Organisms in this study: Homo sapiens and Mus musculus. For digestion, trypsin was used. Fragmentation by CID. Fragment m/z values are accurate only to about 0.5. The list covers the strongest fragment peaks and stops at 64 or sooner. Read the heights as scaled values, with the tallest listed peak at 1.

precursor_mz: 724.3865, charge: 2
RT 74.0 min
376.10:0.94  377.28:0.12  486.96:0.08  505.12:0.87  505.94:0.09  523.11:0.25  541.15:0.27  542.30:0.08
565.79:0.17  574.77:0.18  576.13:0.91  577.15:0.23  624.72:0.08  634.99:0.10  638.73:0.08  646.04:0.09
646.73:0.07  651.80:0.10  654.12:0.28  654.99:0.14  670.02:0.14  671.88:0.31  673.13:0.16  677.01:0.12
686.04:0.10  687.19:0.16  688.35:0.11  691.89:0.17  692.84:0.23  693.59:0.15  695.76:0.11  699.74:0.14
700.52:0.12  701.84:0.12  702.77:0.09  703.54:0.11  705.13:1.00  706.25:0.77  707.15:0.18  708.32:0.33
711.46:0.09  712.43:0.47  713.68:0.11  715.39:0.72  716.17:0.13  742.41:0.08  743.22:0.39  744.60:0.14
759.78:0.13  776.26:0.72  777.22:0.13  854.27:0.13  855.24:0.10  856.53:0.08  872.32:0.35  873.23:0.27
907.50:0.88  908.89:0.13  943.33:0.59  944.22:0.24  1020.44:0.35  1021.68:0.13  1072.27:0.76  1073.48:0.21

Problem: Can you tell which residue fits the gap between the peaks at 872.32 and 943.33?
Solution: The gap is 71.01, which matches alanine (A), residue mass 71.04.

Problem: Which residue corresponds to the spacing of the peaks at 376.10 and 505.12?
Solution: Delta = 129.02; match: glutamate (E) (residue mass 129.04).

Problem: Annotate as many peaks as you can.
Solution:
376.10 → y1
505.12 → y2
576.13 → y3
705.13 → y4
776.26 → y5
907.50 → y6
1020.44 → y7
574.77 → y8^2
624.72 → y9^2
541.15 → b5
743.22 → b7
872.32 → b8
943.33 → b9
1072.27 → b10
687.19 → y4-H2O
523.11 → b5-H2O
654.12 → b6-H2O
854.27 → b8-H2O
715.39 → precursor-H2O^2
377.28 → y1 13C
505.94 → y2 13C
542.30 → b5 13C
577.15 → y3 13C
654.99 → b6-H2O 13C
777.22 → y5 13C
944.22 → b9 13C

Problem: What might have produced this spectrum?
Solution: EAVQLMAEAEK(tmt)
P(correct): 0.99
Could also be: none found